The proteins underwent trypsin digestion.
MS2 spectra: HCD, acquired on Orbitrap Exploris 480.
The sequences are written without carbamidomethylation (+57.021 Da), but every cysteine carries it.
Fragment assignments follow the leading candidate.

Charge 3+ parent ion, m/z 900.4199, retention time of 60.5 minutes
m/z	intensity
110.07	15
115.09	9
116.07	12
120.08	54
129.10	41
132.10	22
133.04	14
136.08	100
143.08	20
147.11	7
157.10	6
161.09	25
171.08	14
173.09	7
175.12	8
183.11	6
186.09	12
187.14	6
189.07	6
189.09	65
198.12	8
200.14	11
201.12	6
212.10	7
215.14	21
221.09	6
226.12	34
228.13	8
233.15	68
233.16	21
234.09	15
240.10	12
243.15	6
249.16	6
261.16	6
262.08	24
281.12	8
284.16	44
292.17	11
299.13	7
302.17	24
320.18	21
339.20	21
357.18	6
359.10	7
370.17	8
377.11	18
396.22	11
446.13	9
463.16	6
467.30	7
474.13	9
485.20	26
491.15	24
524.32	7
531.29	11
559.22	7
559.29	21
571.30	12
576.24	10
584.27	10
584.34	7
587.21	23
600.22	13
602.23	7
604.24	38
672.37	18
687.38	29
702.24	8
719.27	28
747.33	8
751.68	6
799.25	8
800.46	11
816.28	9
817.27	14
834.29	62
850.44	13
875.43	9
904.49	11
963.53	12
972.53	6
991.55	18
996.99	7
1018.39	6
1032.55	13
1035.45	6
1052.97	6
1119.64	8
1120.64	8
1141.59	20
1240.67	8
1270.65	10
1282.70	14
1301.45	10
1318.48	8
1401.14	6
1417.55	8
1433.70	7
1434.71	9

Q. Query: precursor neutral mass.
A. Neutral mass: 2698.238 Da; formula: (m/z − 1.00728) × 3.

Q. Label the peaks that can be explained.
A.
132.10  y1
233.15  y2
320.18  y3
991.55  y9
1119.64  y10
1282.70  y11
262.08  b2
377.11  b3
491.15  b4
604.24  b5
719.27  b6
834.29  b7
1318.48  b12
1417.55  b13
215.14  y2-H2O
302.17  y3-H2O
359.10  b3-H2O
474.13  b4-NH3
587.21  b5-NH3
702.24  b6-NH3
816.28  b7-H2O
817.27  b7-NH3
1301.45  b12-NH3
133.04  a1
234.09  a2
463.16  a4
576.24  a5
281.12  internal PSN-H2O
299.13  internal PSN
339.20  internal PQL
370.17  internal PSNA
396.22  internal PQLG
467.30  internal KPQL
485.20  internal PSNAD
559.29  internal PQLGY
584.27  internal PSNADV
672.37  internal PQLGYI
136.08  imm. Y
1120.64  y10 iso1

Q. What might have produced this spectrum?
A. CTDNLDDPSNADVYKPQLGYISTL (99%)